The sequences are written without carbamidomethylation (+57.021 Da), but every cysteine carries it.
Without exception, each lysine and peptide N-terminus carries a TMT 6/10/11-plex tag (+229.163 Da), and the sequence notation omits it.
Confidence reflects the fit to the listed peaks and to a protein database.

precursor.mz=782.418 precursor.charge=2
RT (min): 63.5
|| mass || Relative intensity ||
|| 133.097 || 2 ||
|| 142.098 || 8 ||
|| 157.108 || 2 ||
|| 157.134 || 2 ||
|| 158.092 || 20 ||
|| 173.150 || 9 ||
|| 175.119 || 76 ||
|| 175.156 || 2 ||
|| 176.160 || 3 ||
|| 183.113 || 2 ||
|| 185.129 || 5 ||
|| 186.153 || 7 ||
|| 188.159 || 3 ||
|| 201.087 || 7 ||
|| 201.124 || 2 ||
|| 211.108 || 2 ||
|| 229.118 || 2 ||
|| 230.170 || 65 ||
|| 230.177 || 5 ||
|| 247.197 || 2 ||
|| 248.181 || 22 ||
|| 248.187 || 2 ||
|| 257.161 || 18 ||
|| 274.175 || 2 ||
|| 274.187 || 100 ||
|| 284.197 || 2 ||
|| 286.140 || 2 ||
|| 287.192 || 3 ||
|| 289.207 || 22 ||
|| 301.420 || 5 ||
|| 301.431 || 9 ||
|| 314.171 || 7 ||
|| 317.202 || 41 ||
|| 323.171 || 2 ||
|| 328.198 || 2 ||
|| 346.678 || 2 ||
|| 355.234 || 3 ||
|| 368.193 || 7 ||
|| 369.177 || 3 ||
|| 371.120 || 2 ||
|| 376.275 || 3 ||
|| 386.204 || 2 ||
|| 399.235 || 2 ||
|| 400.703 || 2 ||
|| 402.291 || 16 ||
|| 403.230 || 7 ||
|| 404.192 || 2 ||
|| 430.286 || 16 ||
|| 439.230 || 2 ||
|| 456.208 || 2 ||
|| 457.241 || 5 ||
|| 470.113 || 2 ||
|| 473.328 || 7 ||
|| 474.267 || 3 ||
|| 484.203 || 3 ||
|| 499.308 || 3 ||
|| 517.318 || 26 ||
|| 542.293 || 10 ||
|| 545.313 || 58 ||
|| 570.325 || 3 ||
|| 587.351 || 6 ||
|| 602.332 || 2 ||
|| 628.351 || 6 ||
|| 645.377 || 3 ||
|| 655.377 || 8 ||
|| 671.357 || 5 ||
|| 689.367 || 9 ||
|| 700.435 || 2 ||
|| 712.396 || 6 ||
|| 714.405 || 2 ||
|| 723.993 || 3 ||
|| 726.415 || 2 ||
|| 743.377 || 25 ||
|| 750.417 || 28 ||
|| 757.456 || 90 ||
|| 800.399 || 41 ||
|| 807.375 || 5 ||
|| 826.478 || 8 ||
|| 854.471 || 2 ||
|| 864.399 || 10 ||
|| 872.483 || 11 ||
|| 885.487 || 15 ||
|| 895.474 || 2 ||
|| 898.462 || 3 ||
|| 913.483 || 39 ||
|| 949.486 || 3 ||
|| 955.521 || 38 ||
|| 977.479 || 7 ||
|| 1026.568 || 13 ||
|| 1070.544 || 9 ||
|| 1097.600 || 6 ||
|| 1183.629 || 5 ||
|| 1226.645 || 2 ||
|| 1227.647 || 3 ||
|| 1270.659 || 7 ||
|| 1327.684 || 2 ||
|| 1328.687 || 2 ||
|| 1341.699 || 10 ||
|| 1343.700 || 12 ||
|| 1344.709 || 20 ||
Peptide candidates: {"SLDM[+15.9949]DGIIAEVR": "firm, 99%"}
Modifications: oxidation on M4
Formula: C63[13C]4H115N16[15N]O23S
Theoretical neutral mass: 1562.8177 Da
Matched intensity: 76%
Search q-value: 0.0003
Protein: Keratin, type II cytoskeletal 8 (Krt8, P11679)
Residues: 259-270
Taxon: Mus musculus
Order not fixed by the main ion series: none
Assignments: 175.119 is y1, 274.187 is y2, 403.230 is y3, 474.267 is y4, 587.351 is y5, 700.435 is y6, 757.456 is y7, 872.483 is y8, 317.202 is b1, 430.286 is b2, 545.313 is b3, 807.375 is b5, 864.399 is b6, 977.479 is b7, 157.108 is y1-H2O, 158.092 is y1-NH3, 257.161 is y2-NH3, 386.204 is y3-NH3, 457.241 is y4-NH3, 570.325 is y5-NH3, 854.471 is y8-H2O, 955.521 is y9-CH4SO, 1070.544 is y10-CH4SO, 1183.629 is y11-CH4SO, 628.351 is b4-CH4SO, 743.377 is b5-CH4SO, 800.399 is b6-CH4SO, 913.483 is b7-CH4SO, 1026.568 is b8-CH4SO, 1097.600 is b9-CH4SO, 1226.645 is b10-CH4SO, 289.207 is a1, 402.291 is a2, 517.318 is a3, 949.486 is a7, 750.417 is p-CH4SO++, 157.134 is internal-IA-CO, 185.129 is internal-IA, 201.087 is internal-AE, 201.124 is internal-LD-CO, 229.118 is internal-LD, 284.197 is internal-GII, 286.140 is internal-DGI, 314.171 is internal-IAE, 355.234 is internal-GIIA, 230.170 is tag ion, 1227.647 is b10-CH4SO M+1

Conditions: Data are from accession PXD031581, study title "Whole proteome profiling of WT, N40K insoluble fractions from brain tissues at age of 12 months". Sample organism: Mus musculus. Sample conditions: run type: fraction series; material: hippocampus; time: 12 months of age; extract: RIPA-insoluble fraction (8 M urea, 2% SDS); tmt mix: wild type and N40K transgenic; fraction: 29. The protein sample was treated with trypsin for digestion. Peptides were fragmented with HCD and the spectra were recorded on Q Exactive HF.